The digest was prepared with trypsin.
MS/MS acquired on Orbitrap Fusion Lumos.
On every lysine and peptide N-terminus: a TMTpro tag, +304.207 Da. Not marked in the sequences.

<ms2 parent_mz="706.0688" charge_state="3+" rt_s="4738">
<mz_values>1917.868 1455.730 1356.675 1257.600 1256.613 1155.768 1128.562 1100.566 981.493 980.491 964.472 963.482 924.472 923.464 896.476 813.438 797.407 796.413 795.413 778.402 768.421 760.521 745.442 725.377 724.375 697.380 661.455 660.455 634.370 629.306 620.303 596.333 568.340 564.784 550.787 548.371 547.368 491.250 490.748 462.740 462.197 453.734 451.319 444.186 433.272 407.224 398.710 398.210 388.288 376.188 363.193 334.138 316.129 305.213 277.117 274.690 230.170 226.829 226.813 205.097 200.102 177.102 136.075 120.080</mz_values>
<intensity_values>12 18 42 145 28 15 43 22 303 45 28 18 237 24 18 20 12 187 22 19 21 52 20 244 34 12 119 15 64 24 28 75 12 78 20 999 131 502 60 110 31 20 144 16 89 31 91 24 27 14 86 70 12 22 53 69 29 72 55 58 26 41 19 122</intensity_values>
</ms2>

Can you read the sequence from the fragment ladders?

The precursor appears at m/z 706.0688 with charge 3+; its neutral mass is 2115.185 Da.

Take water plus a proton (19.018) as the start and read the y series from the C-terminus:
y1 451.319: +432.301 = K(+304.21)
y2 548.371: +97.052 = P
y3 661.455: +113.084 = L/I
y4 760.521: +99.066 = V
Step from the last y ion to MH+: 1355.67 = residues left unassigned

b series, N-terminal residue first, counted from a proton (1.007):
b1 433.272: +432.265 = Q with the terminal +304.21
b2 596.333: +163.061 = Y
b3 725.377: +129.044 = E
b4 796.413: +71.036 = A
b5 924.472: +128.059 = Q
b6 981.493: +57.021 = G
b7 1128.562: +147.069 = F
b8 1257.600: +129.038 = E
b9 1356.675: +99.075 = V
b10 1455.730: +99.055 = V
What remains between the final b ion and the whole peptide (MH+, less water)? 642.45 = residues left unassigned

The matched peptide reads QYEAQGFEVVIPK and has a calculated mass of 2115.186 Da. The steps do not tell L from I, so the letters chosen there are not shown by the ladders.

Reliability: 99%
Ion assignments: imm. F (120.08), imm. Y (136.08), int. GF-CO (177.10), int. AQ (200.10), int. GF (205.10), y2++ (274.69), int. FE (277.12), tag ion (305.21), int. GFE-H2O (316.13), int. GFE (334.14), int. FEV (376.19), b1 (433.27), y1 (451.32), int. QGFE (462.20), y2 (548.37), a2 (568.34), b2 (596.33), y3 (661.46), a3 (697.38), b3 (725.38), y4 (760.52), a4 (768.42), b4-H2O (778.40), b4 (796.41), a5 (896.48), b5 (924.47), b6-H2O (963.48), b6-NH3 (964.47), b6 (981.49), a7 (1100.57), b7 (1128.56), b8 (1257.60), b9 (1356.68), b10 (1455.73)